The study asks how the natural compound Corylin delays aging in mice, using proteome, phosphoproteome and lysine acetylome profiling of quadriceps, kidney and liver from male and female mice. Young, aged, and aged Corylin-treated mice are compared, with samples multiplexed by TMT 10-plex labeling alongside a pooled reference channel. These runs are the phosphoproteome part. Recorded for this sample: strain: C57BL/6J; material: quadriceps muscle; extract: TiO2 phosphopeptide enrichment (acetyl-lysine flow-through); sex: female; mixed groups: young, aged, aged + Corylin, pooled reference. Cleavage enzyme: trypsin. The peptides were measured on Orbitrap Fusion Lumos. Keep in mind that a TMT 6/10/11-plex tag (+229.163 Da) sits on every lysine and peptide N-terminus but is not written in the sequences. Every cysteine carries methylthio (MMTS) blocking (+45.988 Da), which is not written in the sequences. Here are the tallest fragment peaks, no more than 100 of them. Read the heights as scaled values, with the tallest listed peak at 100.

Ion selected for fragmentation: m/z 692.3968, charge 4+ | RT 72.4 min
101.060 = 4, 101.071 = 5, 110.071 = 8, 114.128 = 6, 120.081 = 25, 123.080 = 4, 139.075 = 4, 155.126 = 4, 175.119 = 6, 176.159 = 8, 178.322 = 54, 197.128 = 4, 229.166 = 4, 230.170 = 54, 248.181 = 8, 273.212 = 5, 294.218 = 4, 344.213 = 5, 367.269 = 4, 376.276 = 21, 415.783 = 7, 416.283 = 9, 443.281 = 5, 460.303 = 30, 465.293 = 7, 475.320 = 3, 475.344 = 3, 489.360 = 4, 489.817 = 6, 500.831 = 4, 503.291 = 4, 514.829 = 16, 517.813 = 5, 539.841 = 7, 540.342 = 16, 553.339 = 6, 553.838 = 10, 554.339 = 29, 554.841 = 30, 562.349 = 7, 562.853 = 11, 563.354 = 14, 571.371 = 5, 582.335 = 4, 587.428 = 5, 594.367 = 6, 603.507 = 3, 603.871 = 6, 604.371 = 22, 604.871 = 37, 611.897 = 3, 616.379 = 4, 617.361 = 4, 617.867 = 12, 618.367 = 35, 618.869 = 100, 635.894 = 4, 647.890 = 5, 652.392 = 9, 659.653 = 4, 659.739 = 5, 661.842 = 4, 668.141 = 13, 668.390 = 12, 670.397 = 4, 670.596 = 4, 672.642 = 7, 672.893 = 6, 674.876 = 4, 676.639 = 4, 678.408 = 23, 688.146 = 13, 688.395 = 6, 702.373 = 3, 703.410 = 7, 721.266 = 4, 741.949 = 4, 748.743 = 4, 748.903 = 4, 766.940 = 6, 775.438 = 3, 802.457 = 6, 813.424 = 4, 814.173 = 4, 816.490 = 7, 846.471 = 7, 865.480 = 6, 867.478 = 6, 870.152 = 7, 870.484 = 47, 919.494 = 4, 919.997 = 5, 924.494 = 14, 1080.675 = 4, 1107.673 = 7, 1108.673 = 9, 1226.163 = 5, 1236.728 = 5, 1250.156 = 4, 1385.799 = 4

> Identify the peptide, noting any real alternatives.
1. NVKEVLEDFAEDGEKK: 99%

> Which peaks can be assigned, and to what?
m/z 120.08: Imm-F
m/z 230.17: whole tag
m/z 344.21: b1
m/z 367.27: y2(2+)
m/z 376.28: y1
m/z 443.28: b2
m/z 460.30: y4(2+)
m/z 465.29: b4(2+)
m/z 514.83: b5(2+)
m/z 517.81: y5(2+)
m/z 562.85: b6-NH3(2+)
m/z 563.35: b6-NH3(2+) iso1
m/z 571.37: b6(2+)
m/z 582.34: y6(2+)
m/z 635.89: b7(2+)
m/z 688.15: precursor-NH3(4+)
m/z 688.40: precursor-NH3(4+) iso1
m/z 748.90: y9(2+)
m/z 766.94: b9(2+)
m/z 775.44: y14(3+)
m/z 802.46: b10(2+)
m/z 813.42: y10(2+)
m/z 919.49: y12(2+)
m/z 920.00: y12(2+) iso1
m/z 924.49: b12(2+)
m/z 1385.80: b8